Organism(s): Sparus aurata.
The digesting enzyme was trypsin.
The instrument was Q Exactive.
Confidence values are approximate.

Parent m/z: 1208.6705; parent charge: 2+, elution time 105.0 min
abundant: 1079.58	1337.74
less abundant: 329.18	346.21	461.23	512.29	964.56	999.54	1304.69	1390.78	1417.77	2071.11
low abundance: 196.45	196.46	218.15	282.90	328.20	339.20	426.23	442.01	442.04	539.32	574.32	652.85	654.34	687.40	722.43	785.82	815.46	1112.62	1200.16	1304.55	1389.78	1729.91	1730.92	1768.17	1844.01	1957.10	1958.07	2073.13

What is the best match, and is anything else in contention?
- VQQRPLLEDPQLPSGALIDQAK (0.90)

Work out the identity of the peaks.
[(218.15, "y2 +AK"), (346.21, "y3 +Q"), (461.23, "y4 +D"), (574.32, "y5 +I"), (687.40, "y6 +L"), (815.46, "y8 +GA"), (999.54, "y10 +PS"), (1112.62, "y11 +L"), (1337.74, "y13 +PQ"), (512.29, "b4"), (722.43, "b6 +PL"), (964.56, "b8 +LE"), (1079.58, "b9 +D"), (1304.69, "b11 +PQ"), (652.85, "b11++"), (1417.77, "b12 +L"), (1729.91, "b16"), (2071.11, "b19 +LID"), (329.18, "y3-NH3"), (328.20, "a3"), (1389.78, "a12"), (339.20, "int PQL"), (426.23, "int QLPS"), (539.32, "int PSGALI"), (1390.78, "a12 13C"), (1730.92, "b16 13C")]

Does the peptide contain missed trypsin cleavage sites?
None were missed.

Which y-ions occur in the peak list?
y2, y3, y4, y5, y6, y8, y10, y11 and y13.